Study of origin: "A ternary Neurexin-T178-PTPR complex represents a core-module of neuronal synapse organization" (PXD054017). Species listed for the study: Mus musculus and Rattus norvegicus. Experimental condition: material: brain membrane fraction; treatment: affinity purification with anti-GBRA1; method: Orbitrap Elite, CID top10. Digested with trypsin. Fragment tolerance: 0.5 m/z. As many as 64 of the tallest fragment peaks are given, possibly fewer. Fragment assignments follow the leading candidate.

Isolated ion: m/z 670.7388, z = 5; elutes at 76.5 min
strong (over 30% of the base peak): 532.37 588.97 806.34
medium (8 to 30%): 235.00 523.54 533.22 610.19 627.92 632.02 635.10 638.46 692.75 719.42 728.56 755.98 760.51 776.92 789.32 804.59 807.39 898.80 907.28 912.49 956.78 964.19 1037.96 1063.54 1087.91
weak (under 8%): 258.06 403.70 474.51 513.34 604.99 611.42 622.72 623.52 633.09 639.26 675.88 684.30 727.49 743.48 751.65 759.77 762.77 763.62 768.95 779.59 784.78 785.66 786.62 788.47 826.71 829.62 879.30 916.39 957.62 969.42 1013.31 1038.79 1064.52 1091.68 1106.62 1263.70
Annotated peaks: a2 235.00; y8^2 403.70; y10^2 532.37; y11^2 588.97; y6 610.19; b12^2 632.02; y12^2 638.46; b8-H2O or y8-NH3 789.32; y8 806.34; b19^2 916.39; b21^2 1037.96; y10 1063.54; y10 isotope 1064.52; b22^2 1087.91; b11 1106.62
Top candidate: DFVGTTVSSVLRPGGDVSGWGVLPC(cam)PVAHTQGP 90%
Molecular formula: C148H229N41O46S; Calculated mass: 3348.6561 Da; Explained intensity: 43%; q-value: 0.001; Source protein: LHFPL tetraspan subfamily member 4 protein (Lhfpl4, Q5U4E0); Residues: 215-247; Observed mass: 3348.658 Da